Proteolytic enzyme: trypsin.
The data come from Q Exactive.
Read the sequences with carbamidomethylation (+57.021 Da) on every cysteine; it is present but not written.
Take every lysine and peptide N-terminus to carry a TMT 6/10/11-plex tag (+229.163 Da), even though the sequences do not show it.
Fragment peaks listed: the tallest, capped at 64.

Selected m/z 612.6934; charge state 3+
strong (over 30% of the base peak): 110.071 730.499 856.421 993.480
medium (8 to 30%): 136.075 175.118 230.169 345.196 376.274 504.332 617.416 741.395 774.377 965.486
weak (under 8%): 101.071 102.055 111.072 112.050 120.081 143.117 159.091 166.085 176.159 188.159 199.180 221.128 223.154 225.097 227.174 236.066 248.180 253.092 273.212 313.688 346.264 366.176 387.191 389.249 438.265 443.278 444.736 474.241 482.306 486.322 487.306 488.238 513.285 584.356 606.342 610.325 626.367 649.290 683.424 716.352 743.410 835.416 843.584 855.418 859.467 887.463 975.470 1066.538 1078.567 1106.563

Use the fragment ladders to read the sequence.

The 3+ precursor at m/z 612.6934 corresponds to a neutral mass of 1835.058 Da.

Here is the y series, read from the C-terminus and starting from water plus a proton (19.018):
y1 376.274: +357.256 = K(+229.16)
y2 504.332: +128.058 = Q
y3 617.416: +113.084 = L/I
y4 730.499: +113.083 = L/I
y5 843.584: +113.085 = L/I
Between the last y ion and the whole peptide (MH+): 992.48 = an open gap

b series, read from the N-terminus, beginning at a proton (1.007):
b1 345.196: +344.189 = D with the terminal +229.16
b3 513.285: +168.089 = maybe A + P; order not shown
b4 626.367: +113.082 = L/I
b5 741.395: +115.028 = D
b6 856.421: +115.026 = D
b7 993.480: +137.059 = H
b8 1106.563: +113.083 = L/I

These singly charged ions give only part of the sequence: D[168.089 Da]LDDHLLLQK. L is written for L/I.

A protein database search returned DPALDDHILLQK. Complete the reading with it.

168.089 = PA (calculated 168.090)
Total: 1835.056 Da calculated, 1835.058 Da from the precursor.

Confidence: very strong
Annotation: 110.071 -> imm. H, 856.421 -> b6, 993.480 -> b7, 730.499 -> y4, 965.486 -> a7, 504.332 -> y2, 617.416 -> y3, 230.169 -> cleaved tag, 376.274 -> y1, 345.196 -> b1, 741.395 -> b5, 513.285 -> b3, 843.584 -> y5, 253.092 -> int. DH, 1106.563 -> b8, 225.097 -> int. DH-28, 626.367 -> b4, 482.306 -> y6-17^2+, 610.325 -> b9^2+, 487.306 -> y2-17, 488.238 -> b7-18^2+, 1078.567 -> a8, 199.180 -> int. IL-28, 227.174 -> int. IL, 649.290 -> int. PALDDH, 101.071 -> imm. Q, 366.176 -> int. DHI, 486.322 -> y2-18, 975.470 -> b7-18